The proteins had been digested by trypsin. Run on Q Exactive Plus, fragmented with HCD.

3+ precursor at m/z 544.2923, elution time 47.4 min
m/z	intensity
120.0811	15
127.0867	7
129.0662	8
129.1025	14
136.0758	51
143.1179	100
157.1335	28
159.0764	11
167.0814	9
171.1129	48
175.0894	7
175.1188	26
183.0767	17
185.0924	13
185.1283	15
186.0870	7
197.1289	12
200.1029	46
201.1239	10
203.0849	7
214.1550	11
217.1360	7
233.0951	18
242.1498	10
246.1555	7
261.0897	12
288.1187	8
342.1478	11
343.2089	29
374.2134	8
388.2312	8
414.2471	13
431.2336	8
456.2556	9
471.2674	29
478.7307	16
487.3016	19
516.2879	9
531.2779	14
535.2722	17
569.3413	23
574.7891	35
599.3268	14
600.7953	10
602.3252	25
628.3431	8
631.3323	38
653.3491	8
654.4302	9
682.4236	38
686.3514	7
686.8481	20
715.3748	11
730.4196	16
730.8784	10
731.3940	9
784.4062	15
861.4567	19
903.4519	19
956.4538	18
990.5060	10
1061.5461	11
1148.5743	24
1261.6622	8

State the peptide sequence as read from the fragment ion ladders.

In neutral form, the 3+ precursor at m/z 544.2923 has a mass of 1629.855 Da.

y fragments, read from the C-terminus, starting with one water and one proton (19.018):
y1 175.1188: +156.1010 = R
y3 374.2134: +199.0946 = possibly A + Q (order not shown)
y4 487.3016: +113.0882 = L/I
y5 602.3252: +115.0236 = D
y6 730.4196: +128.0944 = K
y7 861.4567: +131.0371 = M
y8 990.5060: +129.0493 = E
y9 1061.5461: +71.0401 = A
y10 1148.5743: +87.0282 = S
y11 1261.6622: +113.0879 = L/I
The last y ion falls 369.20 short of MH+, which corresponds to a gap of unknown composition

b ions, from the N-terminus, starting at a proton (1.007):
b2 171.1129: +170.1056 = possibly A + V, or G + L/I (order not shown)
b3 242.1498: +71.0369 = A

From b 242.1498, y 1261.6622 and the neutral mass: 128.06 = Q

Combined: [170.1056]AQLSAEMKDL[199.0946]R. These steps give only the mass of each gap. Mass does not tell L from I, so L stands for either.

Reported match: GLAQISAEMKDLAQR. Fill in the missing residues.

170.1056 = GL (calculated 170.106)
199.0946 = AQ (calculated 199.096)
Whole peptide: calculated 1629.851 Da, measured 1629.855.

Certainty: 99%
Annotation: y1 (175.1188), y3 (374.2134), y4 (487.3016), y5 (602.3252), y6 (730.4196), y7 (861.4567), y7^2 (431.2336), y8 (990.5060), y9 (1061.5461), y9^2 (531.2779), y10 (1148.5743), y10^2 (574.7891), y11 (1261.6622), y11^2 (631.3323), y13^2 (730.8784), b2 (171.1129), b3 (242.1498), y12-H2O^2 (686.3514), y12-NH3^2 (686.8481), a2 (143.1179), a3 (214.1550), int LA-CO (157.1335), int SA (159.0764), int LA (185.1283), int AQ (200.1029), int IS (201.1239), int SAE (288.1187)
Probably co-isolated: EMVAMLSDTHQAAAR [z=3] - y2 (246.1555), b2 (261.0897), y4 (388.2312), y5 (516.2879), y6 (653.3491), y9 (956.4538)